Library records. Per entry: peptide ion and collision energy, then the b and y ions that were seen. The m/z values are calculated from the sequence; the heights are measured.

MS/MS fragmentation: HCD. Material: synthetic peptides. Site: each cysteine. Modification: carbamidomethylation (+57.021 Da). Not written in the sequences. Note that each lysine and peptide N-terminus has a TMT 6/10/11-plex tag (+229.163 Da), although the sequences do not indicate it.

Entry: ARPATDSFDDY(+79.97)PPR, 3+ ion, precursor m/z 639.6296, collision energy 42
- picco 175.119: 40 y1
- picco 229.158: 9 b2(2+)
- picco 272.172: 17 y2
- picco 301.207: 6 b1
- picco 313.203: 3 b4(2+)
- picco 363.727: 4 b5(2+)
- picco 369.224: 37 y3
- picco 421.240: 83 b6(2+)
- picco 457.308: 6 b2
- picco 464.756: 13 b7(2+)
- picco 538.290: 10 b8(2+)
- picco 595.804: 34 b9(2+)
- picco 612.254: 67 y4
- picco 653.317: 100 b10(2+)
- picco 727.281: 21 y5
- picco 774.832: 7 b11(2+)
- picco 841.473: 6 b6
- picco 842.308: 16 y6
- picco 871.885: 2 b13(2+)
- picco 928.505: 2 b7
- picco 989.376: 6 y7
- picco 1076.408: 13 y8
- picco 1190.600: 2 b9
- picco 1191.435: 2 y9
- picco 1305.627: 5 b10

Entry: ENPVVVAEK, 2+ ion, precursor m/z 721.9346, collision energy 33
- picco 359.213: 54 b1
- picco 376.276: 76 y1
- picco 473.256: 100 b2
- picco 505.318: 28 y2
- picco 576.355: 69 y3
- picco 669.377: 42 b4
- picco 675.424: 69 y4
- picco 768.445: 40 b5
- picco 774.492: 34 y5
- picco 867.514: 42 b6
- picco 938.551: 26 b7
- picco 970.613: 96 y7
- picco 1067.593: 28 b8
- picco 1084.656: 41 y8

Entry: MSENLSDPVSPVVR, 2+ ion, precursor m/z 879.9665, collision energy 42
- picco 175.119: 44 y1
- picco 274.187: 6 y2
- picco 361.211: 27 b1
- picco 373.256: 1 y3
- picco 448.243: 14 b2
- picco 470.309: 15 y4
- picco 557.341: 6 y5
- picco 577.285: 18 b3
- picco 656.409: 1 y6
- picco 691.328: 27 b4
- picco 753.462: 100 y7
- picco 804.412: 7 b5
- picco 868.489: 1 y8
- picco 891.444: 5 b6
- picco 955.521: 1 y9
- picco 1006.471: 21 b7
- picco 1182.648: 1 y11

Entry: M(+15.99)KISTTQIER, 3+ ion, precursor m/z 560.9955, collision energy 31
- picco 175.119: 100 y1
- picco 304.162: 3 y2
- picco 367.735: 9 b2(2+)
- picco 377.206: 4 b1
- picco 417.246: 3 y3
- picco 424.277: 12 b3(2+)
- picco 467.793: 8 b4(2+)
- picco 518.317: 6 b5(2+)
- picco 545.304: 2 y4
- picco 568.841: 10 b6(2+)
- picco 632.870: 37 b7(2+)
- picco 646.352: 8 y5
- picco 652.890: 41 y9(2+)
- picco 689.412: 23 b8(2+)
- picco 747.400: 13 y6
- picco 753.934: 44 b9(2+)
- picco 834.432: 20 y7
- picco 947.516: 11 y8

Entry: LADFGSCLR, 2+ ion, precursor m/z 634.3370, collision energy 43
- picco 175.119: 75 y1
- picco 288.203: 38 y2
- picco 343.254: 44 b1
- picco 414.291: 21 b2
- picco 448.234: 5 y3
- picco 529.318: 100 b3
- picco 535.266: 4 y4
- picco 592.287: 10 y5
- picco 676.387: 13 b4
- picco 733.408: 24 b5
- picco 739.356: 82 y6
- picco 820.440: 16 b6
- picco 854.383: 6 y7
- picco 925.420: 12 y8
- picco 980.471: 5 b7

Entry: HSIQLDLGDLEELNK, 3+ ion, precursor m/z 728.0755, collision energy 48
- picco 184.118: 3 b1(2+)
- picco 227.634: 9 b2(2+)
- picco 284.176: 8 b3(2+)
- picco 348.206: 57 b4(2+)
- picco 367.229: 60 b1
- picco 376.276: 44 y1
- picco 404.748: 7 b5(2+)
- picco 454.261: 100 b2
- picco 462.261: 32 b6(2+)
- picco 490.319: 63 y2
- picco 518.803: 2 b7(2+)
- picco 567.345: 73 b3
- picco 603.403: 28 y3
- picco 695.404: 45 b4
- picco 732.445: 12 y4
- picco 808.488: 7 b5
- picco 861.488: 7 y5
- picco 923.515: 26 b6
- picco 1036.599: 1 b7
- picco 1208.647: 4 b9

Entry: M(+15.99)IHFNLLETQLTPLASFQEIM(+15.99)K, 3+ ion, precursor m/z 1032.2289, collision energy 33
- picco 376.276: 42 y1
- picco 383.223: 3 y4(2+)
- picco 387.712: 5 b4(2+)
- picco 444.734: 40 b5(2+)
- picco 501.276: 95 b6(2+)
- picco 523.311: 24 y2
- picco 557.818: 55 b7(2+)
- picco 622.339: 100 b8(2+)
- picco 627.349: 16 b3
- picco 636.395: 21 y3
- picco 672.863: 48 b9(2+)
- picco 704.889: 56 y10(2+)
- picco 736.892: 95 b10(2+)
- picco 755.413: 13 y11(2+)
- picco 765.438: 23 y4
- picco 774.417: 11 b4
- picco 793.434: 52 b11(2+)
- picco 843.958: 15 b12(2+)
- picco 888.460: 13 b5
- picco 892.484: 6 b13(2+)
- picco 893.496: 19 y5
- picco 949.026: 5 b14(2+)
- picco 1001.544: 16 b6
- picco 1040.565: 15 y6
- picco 1114.628: 18 b7
- picco 1127.597: 29 y7
- picco 1198.634: 16 y8
- picco 1243.671: 13 b8
- picco 1408.771: 55 y10
- picco 1509.818: 11 y11
- picco 1622.902: 5 y12

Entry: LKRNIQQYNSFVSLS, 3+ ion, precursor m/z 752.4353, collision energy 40
- picco 106.050: 3 y1
- picco 219.134: 13 y2
- picco 306.166: 2 y3
- picco 343.254: 4 b1
- picco 428.810: 3 b3(2+)
- picco 485.832: 6 b4(2+)
- picco 542.374: 6 b5(2+)
- picco 606.403: 26 b6(2+)
- picco 670.432: 45 b7(2+)
- picco 700.512: 2 b2
- picco 751.964: 33 b8(2+)
- picco 808.985: 100 b9(2+)
- picco 852.501: 75 b10(2+)
- picco 856.613: 2 b3
- picco 926.036: 23 b11(2+)
- picco 975.570: 4 b12(2+)
- picco 1019.086: 1 b13(2+)
- picco 1083.740: 1 b5
- picco 1211.799: 2 b6
- picco 1502.921: 1 b8

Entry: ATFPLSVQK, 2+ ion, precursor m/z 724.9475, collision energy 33
- picco 301.207: 35 b1
- picco 376.276: 35 y1
- picco 402.255: 50 b2
- picco 450.789: 8 y6(2+)
- picco 504.334: 32 y2
- picco 524.324: 4 y7(2+)
- picco 549.323: 70 b3
- picco 603.403: 14 y3
- picco 646.376: 5 b4
- picco 690.435: 27 y4
- picco 759.460: 15 b5
- picco 803.519: 9 y5
- picco 846.492: 17 b6
- picco 900.572: 100 y6
- picco 945.561: 8 b7
- picco 1047.640: 21 y7
- picco 1073.619: 9 b8
- picco 1148.688: 20 y8

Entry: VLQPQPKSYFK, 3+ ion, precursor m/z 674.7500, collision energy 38
- picco 329.239: 67 b1
- picco 376.276: 23 y1
- picco 442.323: 56 b2
- picco 523.344: 16 y2
- picco 570.381: 100 b3
- picco 614.379: 83 y6(2+)
- picco 625.405: 13 b7(2+)
- picco 668.921: 6 b8(2+)
- picco 678.408: 7 y7(2+)
- picco 686.407: 13 y3
- picco 726.934: 97 y8(2+)
- picco 750.453: 8 b9(2+)
- picco 773.440: 30 y4
- picco 790.964: 10 y9(2+)
- picco 795.493: 17 b5
- picco 823.987: 4 b10(2+)
- picco 847.506: 22 y10(2+)
- picco 1130.697: 4 y5
- picco 1227.750: 19 y6
- picco 1452.861: 8 y8

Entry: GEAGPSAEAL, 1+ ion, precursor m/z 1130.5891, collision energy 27
- picco 287.192: 7 b1
- picco 416.234: 47 b2
- picco 487.271: 60 b3
- picco 544.293: 55 b4
- picco 587.304: 13 y6
- picco 641.346: 5 b5
- picco 644.325: 9 y7
- picco 715.362: 8 y8
- picco 728.378: 28 b6
- picco 799.415: 55 b7
- picco 844.405: 2 y9
- picco 928.457: 100 b8
- picco 999.494: 71 b9